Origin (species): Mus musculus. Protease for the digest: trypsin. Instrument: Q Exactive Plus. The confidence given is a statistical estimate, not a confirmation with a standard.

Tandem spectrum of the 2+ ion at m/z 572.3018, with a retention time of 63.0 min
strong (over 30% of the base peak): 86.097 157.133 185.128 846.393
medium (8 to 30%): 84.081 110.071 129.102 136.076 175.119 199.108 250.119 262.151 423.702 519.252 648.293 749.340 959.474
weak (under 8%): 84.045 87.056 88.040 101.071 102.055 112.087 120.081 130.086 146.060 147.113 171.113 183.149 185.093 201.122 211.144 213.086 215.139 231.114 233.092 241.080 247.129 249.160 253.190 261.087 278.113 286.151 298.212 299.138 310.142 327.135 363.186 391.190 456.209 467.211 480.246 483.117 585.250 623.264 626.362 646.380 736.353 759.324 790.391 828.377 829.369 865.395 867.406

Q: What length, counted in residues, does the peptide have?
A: It contains 10 residues.

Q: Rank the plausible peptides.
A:
* ALLPTEQESR: almost certain

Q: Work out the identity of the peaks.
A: immonium E-H2O = 84.045; immonium L/I = 86.097; immonium Q = 101.071; immonium E = 102.055; immonium R-NH3 = 112.087; a2 = 157.133; internal-PT-CO = 171.113; y1 = 175.119; internal-LP-CO = 183.149; b2 = 185.128; internal-PT = 199.108; internal-LP = 211.144; y2 = 262.151; b3 = 298.212; y3 = 391.190; y7++ = 423.702; internal-PTEQ = 456.209; y8++ = 480.246; y4 = 519.252; internal-PTEQE = 585.250; y5 = 648.293; y6 = 749.340; y7-H2O = 828.377; y7-NH3 = 829.369; y7 = 846.393; y8 = 959.474

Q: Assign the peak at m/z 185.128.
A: The ion observed at m/z 185.128 is b2. It represents the first 2 residues (AL), charge 1+.

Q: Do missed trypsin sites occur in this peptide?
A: The peptide contains none.

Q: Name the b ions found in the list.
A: b2 and b3.